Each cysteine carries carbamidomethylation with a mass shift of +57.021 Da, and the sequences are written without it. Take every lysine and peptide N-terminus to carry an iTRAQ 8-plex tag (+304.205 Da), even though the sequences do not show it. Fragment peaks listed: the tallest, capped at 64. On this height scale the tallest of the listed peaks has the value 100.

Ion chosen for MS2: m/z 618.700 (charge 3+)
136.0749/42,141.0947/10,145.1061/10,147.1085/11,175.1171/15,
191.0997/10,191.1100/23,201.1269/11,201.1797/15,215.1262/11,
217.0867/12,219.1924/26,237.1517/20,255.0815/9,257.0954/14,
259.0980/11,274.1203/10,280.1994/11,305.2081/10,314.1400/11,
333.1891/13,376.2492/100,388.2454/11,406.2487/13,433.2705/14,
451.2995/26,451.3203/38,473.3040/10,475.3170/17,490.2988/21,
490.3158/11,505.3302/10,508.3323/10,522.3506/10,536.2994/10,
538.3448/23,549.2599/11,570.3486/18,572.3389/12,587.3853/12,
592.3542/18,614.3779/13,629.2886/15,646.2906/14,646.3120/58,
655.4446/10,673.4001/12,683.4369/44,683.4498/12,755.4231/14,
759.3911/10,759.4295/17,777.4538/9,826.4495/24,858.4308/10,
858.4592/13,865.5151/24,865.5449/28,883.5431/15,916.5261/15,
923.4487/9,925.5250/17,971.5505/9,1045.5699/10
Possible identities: {"APPILSLVLPSETGR": "99%"}
Molecular formula: C77[13C]7H144N21[15N]O24
Calculated mass: 1853.0929 Da
Intensity explained: 33%
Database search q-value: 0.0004
Precursor neutral mass: 1853.078 Da
Order not shown by the fragments: L5-S6, S11-E12, T13-G14
Matched peaks: b1 at 376.2492; y6 at 646.3120; b4 at 683.4369; b6-H2O at 865.5449; b3 at 570.3486; y6-NH3 at 629.2886; b6 at 883.5431; y1 at 175.1171; y3 at 333.1891; y8 at 858.4592; y5 at 549.2599; a4 at 655.4446; y7 at 759.3911; b2 at 473.3040; y9 at 971.5505

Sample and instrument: Organism: Arachis hypogaea. Conditions of this sample: run type: fraction series; material: shell; extract: high-pH reversed-phase peptide fraction; itraq channels: mixed treatment conditions. For digestion, trypsin was used. The peptides were measured on TripleTOF 5600.